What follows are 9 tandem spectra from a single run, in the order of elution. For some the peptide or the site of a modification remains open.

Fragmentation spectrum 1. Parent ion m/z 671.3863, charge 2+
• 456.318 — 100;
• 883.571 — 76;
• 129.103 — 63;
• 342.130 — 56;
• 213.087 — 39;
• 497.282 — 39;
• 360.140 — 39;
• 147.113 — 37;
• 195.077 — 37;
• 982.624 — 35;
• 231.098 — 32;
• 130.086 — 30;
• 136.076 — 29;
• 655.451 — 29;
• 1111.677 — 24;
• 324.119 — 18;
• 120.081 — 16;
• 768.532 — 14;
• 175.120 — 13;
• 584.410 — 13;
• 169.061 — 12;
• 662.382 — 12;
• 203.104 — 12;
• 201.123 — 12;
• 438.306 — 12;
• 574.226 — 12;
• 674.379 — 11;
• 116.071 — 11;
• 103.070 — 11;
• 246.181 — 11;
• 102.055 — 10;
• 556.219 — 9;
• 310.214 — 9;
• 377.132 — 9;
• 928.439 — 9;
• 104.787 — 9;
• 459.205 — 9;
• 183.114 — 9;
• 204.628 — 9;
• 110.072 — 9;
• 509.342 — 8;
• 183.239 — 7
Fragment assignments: y1 +K = 147.11; y2 +V = 246.18; y4 +PL = 456.32; y5 +K = 584.41; y6 +A = 655.45; y7 +L = 768.53; y8 +D = 883.57; y9 +V = 982.62; y10 +E = 1111.68; b2 +(ac)-TS = 231.10; b3 +E = 360.14; b4 +V = 459.21; b5 +D = 574.23; y1-18 = 129.10; y1-17 = 130.09; y4-18 = 438.31; b2-18 = 213.09; b3-18 = 342.13; b5-18 = 556.22; a1 = 116.07; a2 = 203.10; prec-18^2 = 662.38; internal PLV = 310.21; imm(E) = 102.06
Match: (ac)-TSEVDLAKPLVK
Estimated confidence: high
Matched intensity: 72%; Observed mass: 1340.758 Da

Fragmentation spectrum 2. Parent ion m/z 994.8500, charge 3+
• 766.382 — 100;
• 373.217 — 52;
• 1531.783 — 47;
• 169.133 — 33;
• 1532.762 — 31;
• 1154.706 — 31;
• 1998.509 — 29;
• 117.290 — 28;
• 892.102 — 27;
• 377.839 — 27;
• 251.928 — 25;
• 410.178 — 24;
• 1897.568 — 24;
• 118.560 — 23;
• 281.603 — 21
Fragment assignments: y3 +PTR = 373.22; y16 = 1531.78; y16^2 = 766.38; b3-18^2 = 169.13
Match: KLISPAMAP(ox)GSAGGPVPGGNSSSSSSVVIPTR picked at isotope +1
Estimated confidence: very low
Other possibilities: KLISPAM(ox)APGSAGGPVPGGNSSSSSSVVIPTR picked at isotope +1 - very low
The doubt is over which residue is modified.
Observed mass: 2981.528 Da (M+1 peak)

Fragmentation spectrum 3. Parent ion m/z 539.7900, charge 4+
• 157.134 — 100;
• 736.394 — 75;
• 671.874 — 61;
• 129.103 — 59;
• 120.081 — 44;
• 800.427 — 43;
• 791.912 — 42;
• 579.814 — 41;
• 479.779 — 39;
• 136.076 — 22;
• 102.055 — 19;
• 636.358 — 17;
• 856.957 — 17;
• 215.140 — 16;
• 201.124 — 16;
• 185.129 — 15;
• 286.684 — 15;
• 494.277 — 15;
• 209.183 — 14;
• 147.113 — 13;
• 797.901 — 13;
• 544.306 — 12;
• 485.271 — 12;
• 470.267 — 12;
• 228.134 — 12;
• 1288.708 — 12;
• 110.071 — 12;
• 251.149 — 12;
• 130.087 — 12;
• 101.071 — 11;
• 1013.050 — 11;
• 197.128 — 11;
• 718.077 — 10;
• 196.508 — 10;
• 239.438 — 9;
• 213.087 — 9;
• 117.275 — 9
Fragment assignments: y4^2 = 286.68; y7^2 +KEE = 479.78; y9^2 +AE = 579.81; y10^2 +L = 636.36; y11^2 +A = 671.87; y12^2 +E = 736.39; y13^2 +Q = 800.43; y14^2 +L = 856.96; b2 +AL = 185.13; y13-17^2 = 791.91; a2 = 157.13; imm(Q) = 101.07; imm(E) = 102.06
Match: ALEELQEALAEKEELRQR picked at isotope +1
Estimated confidence: very high
Matched intensity: 57%; Observed mass: 2155.131 Da (M+1 peak)

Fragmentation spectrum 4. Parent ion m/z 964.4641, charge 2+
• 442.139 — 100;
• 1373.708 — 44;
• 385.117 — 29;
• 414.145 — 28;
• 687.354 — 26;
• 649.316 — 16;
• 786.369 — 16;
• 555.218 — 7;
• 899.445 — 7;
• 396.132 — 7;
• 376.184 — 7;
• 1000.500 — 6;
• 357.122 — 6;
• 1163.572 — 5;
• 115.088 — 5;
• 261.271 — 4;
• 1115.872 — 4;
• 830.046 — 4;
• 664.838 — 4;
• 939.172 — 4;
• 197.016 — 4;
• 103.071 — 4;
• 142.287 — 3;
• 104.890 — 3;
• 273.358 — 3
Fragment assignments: y3 +NDK = 376.18; y6 +SSV = 649.32; y7 +H = 786.37; y8 +L = 899.45; y9 +T = 1000.50; y10 +Y = 1163.57; y12 +PL = 1373.71; y12^2 = 687.35; b4 = 385.12; b5 +G = 442.14; b6 +L = 555.22; a4 = 357.12; a5 = 414.15
Match: C(pyrocam)SGPGLPLYTLHSSVNDK
Estimated confidence: moderate
Observed mass: 1926.914 Da

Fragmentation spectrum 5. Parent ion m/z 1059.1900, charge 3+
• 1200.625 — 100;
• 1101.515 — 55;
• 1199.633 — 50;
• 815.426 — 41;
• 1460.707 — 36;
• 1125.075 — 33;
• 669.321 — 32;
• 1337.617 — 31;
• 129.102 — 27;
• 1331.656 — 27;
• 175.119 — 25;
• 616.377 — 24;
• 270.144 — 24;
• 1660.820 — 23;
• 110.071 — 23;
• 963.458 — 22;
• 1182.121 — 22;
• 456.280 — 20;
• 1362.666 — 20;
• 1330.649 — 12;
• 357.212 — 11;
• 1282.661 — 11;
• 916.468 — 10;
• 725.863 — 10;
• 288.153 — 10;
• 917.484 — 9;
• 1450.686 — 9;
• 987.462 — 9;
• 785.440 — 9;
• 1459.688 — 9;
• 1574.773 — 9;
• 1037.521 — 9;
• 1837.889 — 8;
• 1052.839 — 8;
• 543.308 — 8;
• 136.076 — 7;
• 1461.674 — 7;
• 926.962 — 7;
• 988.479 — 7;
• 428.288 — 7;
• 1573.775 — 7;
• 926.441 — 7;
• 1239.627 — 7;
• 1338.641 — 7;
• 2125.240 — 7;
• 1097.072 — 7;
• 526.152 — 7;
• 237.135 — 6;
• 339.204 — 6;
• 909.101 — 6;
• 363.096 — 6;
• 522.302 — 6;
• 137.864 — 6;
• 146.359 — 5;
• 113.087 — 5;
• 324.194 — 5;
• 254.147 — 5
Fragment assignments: y1 +R = 175.12; y7 = 815.43; y9 +GD = 987.46; y10 +N = 1101.52; y12 +HV = 1337.62; y12^2 = 669.32; y13^2 +I = 725.86; y17^2 = 926.44; y21^2 = 1125.08; y24^2 +SDI = 1282.66; y25^2 +C(cam) = 1362.67; b3 +SSL = 288.15; b17 = 1837.89; b19^2 +HV = 1037.52; b3-18 = 270.14; prec-18^3 = 1052.84; internal C(cam)SD = 363.10; internal YC(cam)SD = 526.15; imm(H) = 110.07; imm(Y) = 136.08
Match: SSLYC(cam)SDIGKLVGC(cam)AIIHVNGDSPEEVVR picked at isotope +1
Estimated confidence: high
Matched intensity: 41%; Observed mass: 3174.548 Da (M+1 peak)

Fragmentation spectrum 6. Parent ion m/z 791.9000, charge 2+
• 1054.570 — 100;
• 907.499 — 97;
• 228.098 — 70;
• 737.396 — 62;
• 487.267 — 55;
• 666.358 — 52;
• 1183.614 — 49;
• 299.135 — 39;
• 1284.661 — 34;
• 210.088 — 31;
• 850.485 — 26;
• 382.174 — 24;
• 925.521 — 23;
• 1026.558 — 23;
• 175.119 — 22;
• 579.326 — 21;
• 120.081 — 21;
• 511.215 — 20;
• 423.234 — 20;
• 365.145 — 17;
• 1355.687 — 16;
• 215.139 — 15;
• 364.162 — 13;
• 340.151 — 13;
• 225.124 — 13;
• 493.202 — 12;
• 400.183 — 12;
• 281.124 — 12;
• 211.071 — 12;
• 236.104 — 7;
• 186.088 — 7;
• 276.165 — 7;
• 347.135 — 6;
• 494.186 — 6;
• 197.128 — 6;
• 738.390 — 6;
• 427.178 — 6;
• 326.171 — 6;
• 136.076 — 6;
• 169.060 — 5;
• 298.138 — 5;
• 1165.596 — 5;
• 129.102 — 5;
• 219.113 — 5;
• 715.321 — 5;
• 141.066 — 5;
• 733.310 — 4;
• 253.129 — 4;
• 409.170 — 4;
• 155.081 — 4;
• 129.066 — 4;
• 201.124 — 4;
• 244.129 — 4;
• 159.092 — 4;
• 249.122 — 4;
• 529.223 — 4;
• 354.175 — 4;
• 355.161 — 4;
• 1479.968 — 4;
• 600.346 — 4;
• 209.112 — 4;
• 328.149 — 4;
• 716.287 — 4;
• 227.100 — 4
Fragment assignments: y1 +R = 175.12; y2 +T = 276.17; y3 +F = 423.23; y5 +GV = 579.33; y6 +S = 666.36; y7 +A = 737.40; y8 +L = 850.49; y9 +G = 907.50; y10 +F = 1054.57; y11 +E = 1183.61; y12 +T = 1284.66; y13 +A = 1355.69; b2 +(ac)-AN = 228.10; b3 +A = 299.14; b4 +T = 400.18; b5 +E = 529.22; b7 +FG = 733.31; y11-18 = 1165.60; b2-18 = 210.09; b2-17 = 211.07; b3-18 = 281.12; b4-18 = 382.17; b5-18 = 511.22; b7-17 = 716.29; internal NA = 186.09; internal SGV = 244.13; internal FT = 249.12; imm(F) = 120.08
Match: (ac)-ANATEFGLASGVFTR
Estimated confidence: moderate
Observed mass: 1581.785 Da

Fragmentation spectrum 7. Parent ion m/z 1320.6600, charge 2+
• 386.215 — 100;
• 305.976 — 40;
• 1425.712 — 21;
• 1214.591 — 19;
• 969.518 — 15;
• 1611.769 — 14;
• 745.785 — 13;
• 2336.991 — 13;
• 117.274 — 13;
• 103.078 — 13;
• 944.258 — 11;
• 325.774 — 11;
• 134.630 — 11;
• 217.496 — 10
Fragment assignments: y8 = 969.52; y12 = 1425.71; y14 +GE = 1611.77; y10-17 = 1214.59
Match: YLSDWILHGEPPFDLIELDPNR picked at isotope +1
Estimated confidence: low
Observed mass: 2639.305 Da (M+1 peak)

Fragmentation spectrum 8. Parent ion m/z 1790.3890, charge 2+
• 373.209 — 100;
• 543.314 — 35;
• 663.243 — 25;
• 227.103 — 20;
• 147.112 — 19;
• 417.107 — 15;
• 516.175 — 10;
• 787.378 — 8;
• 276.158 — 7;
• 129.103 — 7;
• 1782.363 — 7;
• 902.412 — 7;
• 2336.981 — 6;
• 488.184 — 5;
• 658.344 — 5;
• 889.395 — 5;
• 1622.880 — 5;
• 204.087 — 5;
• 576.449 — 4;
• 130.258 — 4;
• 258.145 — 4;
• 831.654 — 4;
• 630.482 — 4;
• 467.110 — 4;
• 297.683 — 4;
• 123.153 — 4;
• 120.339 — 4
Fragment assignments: y1 +K = 147.11; y2 +E = 276.16; y3 +P = 373.21; y5 +GL = 543.31; y6 +D = 658.34; y7 +E = 787.38; y8 +D = 902.41; b4 = 417.11; b5 +V = 516.18; b6 +F = 663.24; y1-18 = 129.10; y2-18 = 258.15; a5 = 488.18; internal EP = 227.10
Match: C(pyrocam)SEGVFLLTTTPRPVIVEPLEQLDDEDGLPEK
Estimated confidence: very low
Observed mass: 3578.763 Da

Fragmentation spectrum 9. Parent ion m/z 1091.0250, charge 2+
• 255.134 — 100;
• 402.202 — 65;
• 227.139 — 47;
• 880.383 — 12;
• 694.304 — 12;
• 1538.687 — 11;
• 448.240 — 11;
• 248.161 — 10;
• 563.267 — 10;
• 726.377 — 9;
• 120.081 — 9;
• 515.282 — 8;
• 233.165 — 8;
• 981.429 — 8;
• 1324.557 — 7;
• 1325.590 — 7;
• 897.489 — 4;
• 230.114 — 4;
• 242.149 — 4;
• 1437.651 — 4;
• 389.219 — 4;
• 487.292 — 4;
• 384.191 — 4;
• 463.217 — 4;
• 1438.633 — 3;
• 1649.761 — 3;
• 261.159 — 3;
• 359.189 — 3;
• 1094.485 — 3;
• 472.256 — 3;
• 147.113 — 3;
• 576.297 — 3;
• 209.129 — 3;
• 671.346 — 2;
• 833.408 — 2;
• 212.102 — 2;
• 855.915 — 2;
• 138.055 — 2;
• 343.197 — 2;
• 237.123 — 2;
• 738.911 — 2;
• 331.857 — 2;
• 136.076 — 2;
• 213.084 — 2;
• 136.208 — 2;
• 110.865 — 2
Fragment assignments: y1 +K = 147.11; y2 +T = 248.16; y4 +AE = 448.24; y5 +D = 563.27; y6 +M = 694.30; y7 +W = 880.38; y8 +T = 981.43; y11 +DDL = 1324.56; y12 +L = 1437.65; y13 +T = 1538.69; b2 +(+26)-EV = 255.13; b3 +F = 402.20; b4 +I = 515.28; y3-18 = 359.19; y14-17 = 1649.76; b2-18 = 237.12; b3-18 = 384.19; b6-18 = 726.38; a2 = 227.14; a4 = 487.29; internal QT-18 = 212.10; internal QT = 230.11; internal FI-28 = 233.17; internal IQ = 242.15; internal FI = 261.16; internal IQT = 343.20; internal FIQ = 389.22; imm(F) = 120.08
Match: (+26)-EVFIQTLDDLTWMDAETK
Estimated confidence: high
Matched intensity: 88%; Observed mass: 2180.035 Da

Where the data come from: organism=Homo sapiens. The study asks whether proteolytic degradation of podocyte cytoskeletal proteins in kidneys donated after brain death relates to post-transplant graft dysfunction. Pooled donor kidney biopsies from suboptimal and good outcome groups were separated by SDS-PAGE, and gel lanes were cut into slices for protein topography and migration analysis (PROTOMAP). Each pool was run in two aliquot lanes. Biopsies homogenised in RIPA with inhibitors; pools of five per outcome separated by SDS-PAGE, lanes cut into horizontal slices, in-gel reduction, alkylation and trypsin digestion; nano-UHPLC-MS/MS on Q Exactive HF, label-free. Sample details: run type: fraction series; material: kidney cortex biopsy, pooled; fraction: gel slice 08. The proteins underwent trypsin digestion. The data come from Q Exactive HF.